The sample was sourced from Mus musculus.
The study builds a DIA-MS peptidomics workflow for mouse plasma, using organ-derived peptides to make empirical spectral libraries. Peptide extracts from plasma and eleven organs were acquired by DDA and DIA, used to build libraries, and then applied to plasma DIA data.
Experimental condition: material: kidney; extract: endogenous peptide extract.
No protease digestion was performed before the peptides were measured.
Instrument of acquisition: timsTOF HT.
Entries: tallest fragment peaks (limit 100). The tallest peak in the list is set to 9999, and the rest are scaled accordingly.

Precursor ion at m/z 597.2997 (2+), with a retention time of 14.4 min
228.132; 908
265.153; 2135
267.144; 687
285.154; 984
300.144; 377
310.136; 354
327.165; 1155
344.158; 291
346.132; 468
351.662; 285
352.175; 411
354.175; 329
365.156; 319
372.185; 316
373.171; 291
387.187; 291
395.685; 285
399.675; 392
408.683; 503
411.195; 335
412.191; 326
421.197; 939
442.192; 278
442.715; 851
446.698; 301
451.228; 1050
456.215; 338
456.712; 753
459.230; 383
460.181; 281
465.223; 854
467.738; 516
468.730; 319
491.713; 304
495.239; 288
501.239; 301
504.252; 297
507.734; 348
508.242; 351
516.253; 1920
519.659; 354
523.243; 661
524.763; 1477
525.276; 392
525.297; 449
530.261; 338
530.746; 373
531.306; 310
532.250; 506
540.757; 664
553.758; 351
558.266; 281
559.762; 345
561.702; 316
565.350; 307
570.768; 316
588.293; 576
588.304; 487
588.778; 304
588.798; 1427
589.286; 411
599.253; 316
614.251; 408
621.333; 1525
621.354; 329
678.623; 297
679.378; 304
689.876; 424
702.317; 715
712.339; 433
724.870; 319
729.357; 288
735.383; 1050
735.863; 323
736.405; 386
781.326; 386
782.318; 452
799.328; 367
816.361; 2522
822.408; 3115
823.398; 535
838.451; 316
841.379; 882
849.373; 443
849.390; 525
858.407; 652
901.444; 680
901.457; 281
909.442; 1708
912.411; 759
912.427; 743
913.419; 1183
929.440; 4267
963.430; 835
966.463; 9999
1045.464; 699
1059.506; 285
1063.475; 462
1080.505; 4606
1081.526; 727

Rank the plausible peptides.
INGSSNREAFV - 99%

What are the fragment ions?
b2 (228.132); y2 (265.153); b3-H2O (267.144); b3 (285.154); internal NGSS (346.132); b4-H2O (354.175); b4 (372.185); b8-NH3++ (421.197); b5-NH3 (442.192); b9-H2O++ (456.215); b9-NH3++ (456.712); b9++ (465.223); internal REAF (504.252); y10-NH3++ (532.250); y10++ (540.757); precursor-H2O++ (588.293); precursor-NH3++ (588.778); y5 (621.333); b7-NH3 (712.339); b7 (729.357); y6 (735.383); y7 (822.408); b8-NH3 (841.379); b8 (858.407); a9 (901.444); y8 (909.442); b9-NH3 (912.411); b9 (929.440); y9 (966.463); y10-NH3 (1063.475); y10 (1080.505)